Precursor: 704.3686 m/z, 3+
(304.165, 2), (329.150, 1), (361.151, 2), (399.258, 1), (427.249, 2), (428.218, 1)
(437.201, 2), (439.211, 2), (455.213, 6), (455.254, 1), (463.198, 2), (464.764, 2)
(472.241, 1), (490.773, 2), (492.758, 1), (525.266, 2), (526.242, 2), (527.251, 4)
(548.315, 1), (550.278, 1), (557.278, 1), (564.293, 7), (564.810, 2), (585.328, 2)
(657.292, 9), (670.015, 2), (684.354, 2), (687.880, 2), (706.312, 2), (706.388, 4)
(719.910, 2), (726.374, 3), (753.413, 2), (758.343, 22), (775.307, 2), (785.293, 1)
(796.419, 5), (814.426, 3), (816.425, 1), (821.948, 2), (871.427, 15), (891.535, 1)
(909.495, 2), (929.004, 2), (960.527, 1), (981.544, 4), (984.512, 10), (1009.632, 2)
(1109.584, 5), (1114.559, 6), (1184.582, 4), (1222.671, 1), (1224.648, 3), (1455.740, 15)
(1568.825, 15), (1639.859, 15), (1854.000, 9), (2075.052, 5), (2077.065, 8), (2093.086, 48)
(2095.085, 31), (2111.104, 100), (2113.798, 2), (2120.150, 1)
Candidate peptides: {"QEK(hib)ALSAIAELLTSEHER": "probable, 90%"}
Mods: hydroxyisobutyrylation on K3
Calculated mass: 2110.0906 Da
Share of listed intensity explained: 62%
Residues the ladder does not order: Q1-E2, S6-A7, S14-H16, E17-R18
Ion assignments: y2 304.165; y5²⁺ 329.150; internal K(hib)AL 399.258; b3-NH3 455.213; b8-H2O²⁺ 455.254; b3 472.241; b9-H2O²⁺ 490.773; y8²⁺ 492.758; b4-H2O 525.266; b4-NH3 526.242; y9²⁺ 557.278; b10²⁺ 564.293; y5 657.292; b6-NH3 726.374; y6 758.343; b7-H2O 796.419; b7 814.426; y7 871.427; b8-H2O 909.495; y8 984.512; b10-H2O 1109.584; y10 1184.582; b11-H2O 1222.671; y13 1455.740; y14 1568.825; y15 1639.859; y16 1854.000; p 2111.104

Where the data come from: The sample derives from Mus musculus. Sample details: material: kidney. The proteins had been digested by trypsin. Instrument: timsTOF Pro. Where isotope peaks gave a fragment's charge, it was converted to its singly charged m/z.